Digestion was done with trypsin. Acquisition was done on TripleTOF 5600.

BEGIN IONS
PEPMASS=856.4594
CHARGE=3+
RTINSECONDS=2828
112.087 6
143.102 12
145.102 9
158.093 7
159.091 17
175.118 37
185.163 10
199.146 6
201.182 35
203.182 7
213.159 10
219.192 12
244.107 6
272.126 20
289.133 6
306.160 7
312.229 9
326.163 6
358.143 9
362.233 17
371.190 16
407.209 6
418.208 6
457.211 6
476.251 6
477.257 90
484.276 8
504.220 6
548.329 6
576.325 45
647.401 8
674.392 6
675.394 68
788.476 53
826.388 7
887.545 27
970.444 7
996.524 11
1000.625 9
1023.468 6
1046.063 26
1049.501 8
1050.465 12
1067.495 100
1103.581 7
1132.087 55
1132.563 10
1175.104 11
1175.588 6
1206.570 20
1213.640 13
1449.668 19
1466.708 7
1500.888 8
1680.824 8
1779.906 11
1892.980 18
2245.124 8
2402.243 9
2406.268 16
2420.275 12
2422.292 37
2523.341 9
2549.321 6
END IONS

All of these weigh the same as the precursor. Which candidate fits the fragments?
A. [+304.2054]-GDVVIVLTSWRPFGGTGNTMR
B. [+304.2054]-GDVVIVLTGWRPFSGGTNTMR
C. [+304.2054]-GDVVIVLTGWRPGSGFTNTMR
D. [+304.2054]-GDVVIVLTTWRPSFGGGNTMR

Which one? C, [+304.2054]-GDVVIVLTGWRPGSGFTNTMR.

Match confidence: secure, 99%
Fragment annotation: 112.087 [imm. R-NH3] | 158.093 [y1-NH3] | 159.091 [imm. W] | 175.118 [y1] | 185.163 [internal VI-CO] | 199.146 [internal VV] | 213.159 [internal VI] | 244.107 [internal GW] | 289.133 [y2-NH3] | 306.160 [y2] | 312.229 [internal VVI] | 362.233 [b1] | 407.209 [y3] | 457.211 [y8 2+] | 477.257 [b2] | 504.220 [y4-NH3] | 548.329 [a3] | 576.325 [b3] | 647.401 [a4] | 675.394 [b4] | 788.476 [b5] | 826.388 [y7] | 887.545 [b6] | 970.444 [y9] | 996.524 [y18 2+] | 1000.625 [b7] | 1046.063 [y19 2+] | 1049.501 [y10-H2O] | 1050.465 [y10-NH3] | 1067.495 [y10] | 1103.581 [y20 2+] | 1206.570 [y11-NH3] | 1449.668 [y13-NH3] | 1466.708 [y13] | 1500.888 [b11] | 1680.824 [y15] | 1779.906 [y16] | 1892.980 [y17]